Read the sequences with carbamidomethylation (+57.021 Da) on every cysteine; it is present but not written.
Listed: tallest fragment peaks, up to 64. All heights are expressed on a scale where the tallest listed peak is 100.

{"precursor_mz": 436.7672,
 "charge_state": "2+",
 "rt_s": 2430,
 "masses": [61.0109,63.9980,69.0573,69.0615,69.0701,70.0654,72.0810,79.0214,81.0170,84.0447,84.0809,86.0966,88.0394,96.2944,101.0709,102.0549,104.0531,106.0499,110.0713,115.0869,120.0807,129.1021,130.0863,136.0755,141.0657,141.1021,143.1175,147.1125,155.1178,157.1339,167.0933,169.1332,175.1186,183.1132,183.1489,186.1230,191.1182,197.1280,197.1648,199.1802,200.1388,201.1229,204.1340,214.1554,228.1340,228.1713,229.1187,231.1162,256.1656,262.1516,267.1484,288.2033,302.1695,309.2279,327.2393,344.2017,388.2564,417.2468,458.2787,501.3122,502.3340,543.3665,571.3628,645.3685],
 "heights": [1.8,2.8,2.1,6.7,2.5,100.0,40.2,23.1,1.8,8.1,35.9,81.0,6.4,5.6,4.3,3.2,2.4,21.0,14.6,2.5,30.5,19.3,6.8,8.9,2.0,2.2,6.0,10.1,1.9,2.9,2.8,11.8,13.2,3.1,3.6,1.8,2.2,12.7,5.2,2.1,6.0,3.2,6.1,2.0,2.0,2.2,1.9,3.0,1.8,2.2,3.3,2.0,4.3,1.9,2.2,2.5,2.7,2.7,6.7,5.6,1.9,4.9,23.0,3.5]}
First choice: KVVMIPVS
Chance of being right: 98%
Mods: none | Molecular formula: C40H73N9O10S | Error: -0.3 ppm | Explained intensity: 60% | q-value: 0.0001 | Source protein: Glutathione S-transferase GstB (gstB, P0ACA7) | Location: 201-208 | Taxon: Escherichia coli | Observed mass: 871.520 Da
Fragment ions: Imm-P 70.0654, Imm-V 72.0810, Imm-K-17 84.0809, Imm-L/I 86.0966, y1-18 88.0394, Imm-M 104.0531, y1 106.0499, int. PV-28 169.1332, int. PV 197.1280, b2 228.1713, int. VM 231.1162, y3 302.1695, b3-18 309.2279, b3 327.2393, int. VMI 344.2017, b4 458.2787, a5 543.3665, b5 571.3628, y6 645.3685

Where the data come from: Sampled organism(s): Escherichia coli. Protease: trypsin. MS2 spectra: HCD, acquired on Q Exactive.